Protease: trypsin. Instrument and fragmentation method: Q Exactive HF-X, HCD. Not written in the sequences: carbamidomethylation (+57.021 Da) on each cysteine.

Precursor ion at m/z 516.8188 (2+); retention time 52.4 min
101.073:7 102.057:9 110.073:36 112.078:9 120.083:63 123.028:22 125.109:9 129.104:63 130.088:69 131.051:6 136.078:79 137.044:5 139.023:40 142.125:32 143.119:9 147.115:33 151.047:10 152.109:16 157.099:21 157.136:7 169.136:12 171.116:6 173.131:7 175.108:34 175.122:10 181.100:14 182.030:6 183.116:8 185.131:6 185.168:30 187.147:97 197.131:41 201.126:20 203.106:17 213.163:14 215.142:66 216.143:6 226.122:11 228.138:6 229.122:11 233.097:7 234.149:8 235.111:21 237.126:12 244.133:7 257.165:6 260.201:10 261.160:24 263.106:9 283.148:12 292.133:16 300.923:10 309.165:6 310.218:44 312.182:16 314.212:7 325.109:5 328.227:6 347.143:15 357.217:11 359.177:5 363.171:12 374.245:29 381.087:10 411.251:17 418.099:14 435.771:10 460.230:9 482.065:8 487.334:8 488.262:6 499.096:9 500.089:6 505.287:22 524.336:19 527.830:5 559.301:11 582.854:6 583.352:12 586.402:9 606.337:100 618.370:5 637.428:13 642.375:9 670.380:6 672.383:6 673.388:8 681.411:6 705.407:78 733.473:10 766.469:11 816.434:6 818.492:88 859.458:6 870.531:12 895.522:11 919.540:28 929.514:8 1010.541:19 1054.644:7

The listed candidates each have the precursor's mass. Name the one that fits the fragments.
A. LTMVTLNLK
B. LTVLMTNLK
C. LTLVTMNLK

Answer: C
In terms of matched b and y ions, the counts are 6 for A, 8 for B and 10 for C.

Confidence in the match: 0.99
Fragment ions: 129.10 -> y1-H2O | 130.09 -> y1-NH3 | 147.12 -> y1 | 187.15 -> a2 | 197.13 -> b2-H2O | 215.14 -> b2 | 260.20 -> y2 | 310.22 -> b3-H2O | 314.21 -> TLV internal | 328.23 -> b3 | 347.14 -> TMN internal | 357.22 -> y3-NH3 | 359.18 -> MNL internal | 374.25 -> y3 | 460.23 -> TMNL internal | 488.26 -> y4-NH3 | 505.29 -> y4 | 606.34 -> y5 | 705.41 -> y6 | 818.49 -> y7 | 919.54 -> y8
Another precursor seems to contribute: TTYQAIHFVLLNK [z=3] - 203.11 -> b2 | 261.16 -> y2 | 487.33 -> y4 | 586.40 -> y5 | 733.47 -> y6 | 870.53 -> y7